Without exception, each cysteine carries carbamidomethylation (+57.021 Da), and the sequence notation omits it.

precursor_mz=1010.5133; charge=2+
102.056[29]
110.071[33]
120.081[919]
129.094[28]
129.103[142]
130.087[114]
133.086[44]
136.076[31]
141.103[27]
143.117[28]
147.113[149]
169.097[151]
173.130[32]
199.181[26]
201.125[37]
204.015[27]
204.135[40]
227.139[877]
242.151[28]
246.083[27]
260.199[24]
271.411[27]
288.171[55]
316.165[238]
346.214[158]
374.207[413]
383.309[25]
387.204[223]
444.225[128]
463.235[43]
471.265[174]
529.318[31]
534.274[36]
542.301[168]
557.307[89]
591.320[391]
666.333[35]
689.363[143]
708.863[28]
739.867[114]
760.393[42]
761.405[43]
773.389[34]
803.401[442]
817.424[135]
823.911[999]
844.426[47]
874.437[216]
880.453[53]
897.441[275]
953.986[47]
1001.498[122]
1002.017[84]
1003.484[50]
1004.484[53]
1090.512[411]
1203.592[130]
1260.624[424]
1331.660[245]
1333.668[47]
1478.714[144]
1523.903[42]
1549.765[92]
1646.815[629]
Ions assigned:
102.056  Imm-E
120.081  Imm-F
129.103  y1-18
130.087  y1-17
141.103  PA-28 internal
147.113  y1
169.097  PA internal
173.130  LS-28 internal
201.125  LS internal
227.139  b2
242.151  AGL internal
316.165  FPA internal
346.214  a3
374.207  b3
387.204  PAFA internal
444.225  PAFAG internal
463.235  FPAF internal
471.265  b4
542.301  b5
557.307  PAFAGL internal
591.320  y6
666.333  y14(2+)
689.363  b6
739.867  y15(2+)
760.393  b7
803.401  y8
817.424  b8
823.911  y17(2+)
874.437  y9
897.441  y18(2+)
953.986  y19(2+)
1001.498  prec-18(2+)
1003.484  y10
1004.484  y10 isotope
1090.512  y11
1203.592  y12
1260.624  y13
1331.660  y14
1478.714  y15
1549.765  y16
1646.815  y17
Ranked matches: {"[+42.0106]-ALFPAFAGLSEAPDGGSSRK": "99%"}
Elemental formula: C90H138N24O29; Theoretical neutral mass: 2019.0062 Da; Error: +2.9 ppm; Explained intensity: 92%; Backbone bonds with an ion: 14 of 19; Protein: Nuclear exosome regulator NRDE2 (NRDE2, Q9H7Z3); Protein's organism: Homo sapiens; Order not shown by the fragments: P13-D14, G15-R19

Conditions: The sample comes from Homo sapiens. Sample details: method: Q Exactive, LC-MS/MS. Proteolytic enzyme: trypsin. Ion dissociation was performed by HCD.